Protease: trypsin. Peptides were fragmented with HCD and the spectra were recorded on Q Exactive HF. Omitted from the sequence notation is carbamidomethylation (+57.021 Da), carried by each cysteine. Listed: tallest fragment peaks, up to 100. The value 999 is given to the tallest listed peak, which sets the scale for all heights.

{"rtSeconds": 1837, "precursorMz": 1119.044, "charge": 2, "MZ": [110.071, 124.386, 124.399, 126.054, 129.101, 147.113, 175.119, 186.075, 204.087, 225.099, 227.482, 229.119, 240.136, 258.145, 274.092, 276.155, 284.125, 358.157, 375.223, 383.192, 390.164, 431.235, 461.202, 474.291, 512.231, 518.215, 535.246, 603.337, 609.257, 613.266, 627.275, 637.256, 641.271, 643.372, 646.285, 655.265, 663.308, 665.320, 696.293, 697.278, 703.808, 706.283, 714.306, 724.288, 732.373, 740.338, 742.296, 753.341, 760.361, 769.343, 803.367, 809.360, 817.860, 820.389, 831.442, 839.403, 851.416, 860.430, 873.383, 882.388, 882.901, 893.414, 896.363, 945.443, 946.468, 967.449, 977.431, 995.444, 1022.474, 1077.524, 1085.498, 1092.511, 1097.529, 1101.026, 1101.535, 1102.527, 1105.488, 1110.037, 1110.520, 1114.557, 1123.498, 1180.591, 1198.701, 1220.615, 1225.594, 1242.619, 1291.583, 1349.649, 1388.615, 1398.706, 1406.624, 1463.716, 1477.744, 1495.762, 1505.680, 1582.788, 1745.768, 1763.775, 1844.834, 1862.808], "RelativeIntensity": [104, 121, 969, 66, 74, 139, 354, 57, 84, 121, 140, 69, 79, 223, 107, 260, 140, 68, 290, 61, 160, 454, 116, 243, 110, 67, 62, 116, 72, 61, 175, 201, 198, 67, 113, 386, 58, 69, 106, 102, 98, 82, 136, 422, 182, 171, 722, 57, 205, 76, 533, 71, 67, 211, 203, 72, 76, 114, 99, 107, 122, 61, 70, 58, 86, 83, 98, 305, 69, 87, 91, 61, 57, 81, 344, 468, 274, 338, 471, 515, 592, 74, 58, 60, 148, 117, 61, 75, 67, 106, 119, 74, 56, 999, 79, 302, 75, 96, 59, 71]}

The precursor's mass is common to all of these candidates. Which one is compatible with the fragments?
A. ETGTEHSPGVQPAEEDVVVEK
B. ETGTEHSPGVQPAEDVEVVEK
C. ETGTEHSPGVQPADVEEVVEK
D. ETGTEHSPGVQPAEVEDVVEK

(C)

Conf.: fairly high, 90%
Fragment ions:
  110.071 immonium H
  129.101 y1-H2O
  147.113 y1
  225.099 int(HS)
  229.119 int(VE)
  258.145 y2-H2O
  276.155 y2
  284.125 int(PAD)
  358.157 int(VEE)
  375.223 y3
  383.192 int(PADV)
  474.291 y4
  512.231 int(PADVE)
  518.215 b5
  603.337 y5
  627.275 a6
  637.256 b6-H2O
  641.271 int(PADVEE)
  655.265 b6
  703.808 b14++
  714.306 a7
  724.288 b7-H2O
  732.373 y6
  742.296 b7
  753.341 b15++
  809.360 b16-NH3++
  817.860 b16++
  831.442 y7
  851.416 y16-H2O++
  860.430 y16++
  873.383 b17-H2O++
  882.388 b17++
  896.363 b9
  946.468 y8
  967.449 a10
  977.431 b10-H2O
  995.444 b10
  1097.529 y10-NH3
  1105.488 b11-H2O
  1110.037 precursor-H2O++
  1110.520 precursor-NH3++
  1114.557 y10
  1123.498 b11
  1225.594 y11-NH3
  1242.619 y11
  1291.583 b13
  1388.615 b14-H2O
  1398.706 y13
  1406.624 b14
  1477.744 y14-H2O
  1495.762 y14
  1505.680 b15
  1582.788 y15
  1745.768 b17-H2O
  1763.775 b17
  1844.834 b18-H2O
  1862.808 b18